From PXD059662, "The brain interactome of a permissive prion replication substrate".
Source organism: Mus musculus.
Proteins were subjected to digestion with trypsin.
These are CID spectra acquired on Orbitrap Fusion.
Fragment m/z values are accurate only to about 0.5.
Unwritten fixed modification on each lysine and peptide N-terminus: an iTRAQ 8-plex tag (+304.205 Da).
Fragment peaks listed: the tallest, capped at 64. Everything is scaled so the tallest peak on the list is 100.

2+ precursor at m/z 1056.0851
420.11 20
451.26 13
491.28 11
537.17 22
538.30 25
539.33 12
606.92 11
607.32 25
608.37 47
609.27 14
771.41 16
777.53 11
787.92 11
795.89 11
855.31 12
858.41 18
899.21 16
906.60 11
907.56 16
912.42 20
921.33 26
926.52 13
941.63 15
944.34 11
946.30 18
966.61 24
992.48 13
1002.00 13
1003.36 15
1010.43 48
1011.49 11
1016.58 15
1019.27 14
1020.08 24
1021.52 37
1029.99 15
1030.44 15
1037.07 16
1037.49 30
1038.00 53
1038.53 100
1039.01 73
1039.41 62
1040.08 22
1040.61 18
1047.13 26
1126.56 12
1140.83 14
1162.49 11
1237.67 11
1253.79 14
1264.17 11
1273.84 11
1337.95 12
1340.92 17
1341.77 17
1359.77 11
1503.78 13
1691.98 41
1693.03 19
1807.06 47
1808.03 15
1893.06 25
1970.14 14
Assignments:
451.26 y1
538.30 y2
966.61 y6
1253.79 y9
1340.92 y10
1503.78 y11
1691.98 y13
420.11 b1
608.37 b3
771.41 b4
858.41 b5
1359.77 b10
1047.13 p-H2O^2+
539.33 y2 iso1
609.27 b3 iso1
1341.77 y10 iso1
1693.03 y13 iso1
Proposed sequence: DSTYSLSSTLTLSK (secure)
Mods: only the fixed ones
Precursor mass error: -3.0 ppm
Matched intensity: 25%
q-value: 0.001
Stretches of unproven order: S2-T3, L6-S8, T9-L10, T11-L12